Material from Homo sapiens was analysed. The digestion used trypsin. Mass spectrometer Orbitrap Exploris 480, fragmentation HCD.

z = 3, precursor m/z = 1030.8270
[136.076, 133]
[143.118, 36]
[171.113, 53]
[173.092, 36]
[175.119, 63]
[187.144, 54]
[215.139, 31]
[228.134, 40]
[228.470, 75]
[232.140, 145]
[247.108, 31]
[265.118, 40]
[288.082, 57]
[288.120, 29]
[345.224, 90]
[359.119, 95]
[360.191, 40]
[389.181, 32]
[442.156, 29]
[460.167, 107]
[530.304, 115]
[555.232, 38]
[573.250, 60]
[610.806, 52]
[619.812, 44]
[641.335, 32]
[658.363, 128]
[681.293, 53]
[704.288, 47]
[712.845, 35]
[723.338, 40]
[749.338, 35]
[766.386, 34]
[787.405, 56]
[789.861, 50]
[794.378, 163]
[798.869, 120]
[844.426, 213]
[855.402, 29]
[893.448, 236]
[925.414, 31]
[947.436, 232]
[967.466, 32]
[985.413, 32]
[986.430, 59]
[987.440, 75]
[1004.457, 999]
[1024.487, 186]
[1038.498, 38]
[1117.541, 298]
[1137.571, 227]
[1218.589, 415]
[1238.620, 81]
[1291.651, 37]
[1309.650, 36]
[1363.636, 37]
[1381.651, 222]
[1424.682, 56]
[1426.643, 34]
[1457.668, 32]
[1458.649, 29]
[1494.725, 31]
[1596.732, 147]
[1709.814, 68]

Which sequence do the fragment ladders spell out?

The 3+ precursor at m/z 1030.8270 corresponds to a neutral mass of 3089.459 Da.

Beginning at water plus a proton (19.018), read the y ions from the C-terminus:
y1 175.119: +156.101 = R
y2 232.140: +57.021 = G
y3 345.224: +113.084 = L/I
y5 530.304: +185.080 = possibly A + N, or G + Q
y6 658.363: +128.059 = Q
y7 787.405: +129.042 = E
y8 844.426: +57.021 = G
y9 947.436: +103.010 = C
y10 1004.457: +57.021 = G
y11 1117.541: +113.084 = L/I
y12 1218.589: +101.048 = T
y13 1381.651: +163.062 = Y
y14 1494.725: +113.074 = L/I
Mass difference, last y ion to MH+: 1595.74 = a gap, left open

For the b series, read from the N-terminus and start from a proton (1.007):
b2 171.113: +170.106 = possibly A + V, or G + L/I
b? 681.293: +510.180 = a gap, left open
b? 794.378: +113.085 = L/I
b? 893.448: +99.070 = V
b? 1024.487: +131.039 = M
b? 1137.571: +113.084 = L/I
b? 1238.620: +101.049 = T
b? 1309.650: +71.030 = A
b? 1424.682: +115.032 = D
b? 1596.732: +172.050 = possibly D + G
b? 1709.814: +113.082 = L/I

The steps fix (170.106 Da)(510.180 Da)LVMLTAD(172.050 Da)LYTLGCGEQ(185.080 Da)LGR, where a mass stands for residues that they leave open. Mass does not tell L from I, so L stands for either.

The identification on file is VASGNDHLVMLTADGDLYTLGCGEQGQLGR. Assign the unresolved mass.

The gap of 170.106 is VA, calculated 170.106.
The gap of 510.180 is SGNDH, calculated 510.182.
The gap of 172.050 is GD, calculated 172.048.
The gap of 185.080 is GQ, calculated 185.080.
The peptide's calculated mass is 3089.455 Da.

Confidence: confident, 99%
Labelled peaks: Y immonium = 136.076 | a2 = 143.118 | b2 = 171.113 | internal TA = 173.092 | y1 = 175.119 | internal LT-CO = 187.144 | internal LT = 215.139 | y2 = 232.140 | internal YT-H2O = 247.108 | internal YT = 265.118 | internal DGD = 288.082 | internal TAD = 288.120 | y3 = 345.224 | internal ADGD = 359.119 | b8-NH3²⁺ = 389.181 | y5 = 530.304 | b12-H2O²⁺ = 610.806 | b12²⁺ = 619.812 | y6-NH3 = 641.335 | y6 = 658.363 | b7 = 681.293 | b14²⁺ = 712.845 | a8 = 766.386 | y7 = 787.405 | b16-H2O²⁺ = 789.861 | b8 = 794.378 | b16²⁺ = 798.869 | y8 = 844.426 | b9 = 893.448 | y9 = 947.436 | y10 = 1004.457 | b10 = 1024.487 | y11 = 1117.541 | b11 = 1137.571 | y12 = 1218.589 | b12 = 1238.620 | b13-H2O = 1291.651 | b13 = 1309.650 | y13-H2O = 1363.636 | y13 = 1381.651 | b14 = 1424.682 | y14 = 1494.725 | b16 = 1596.732 | b17 = 1709.814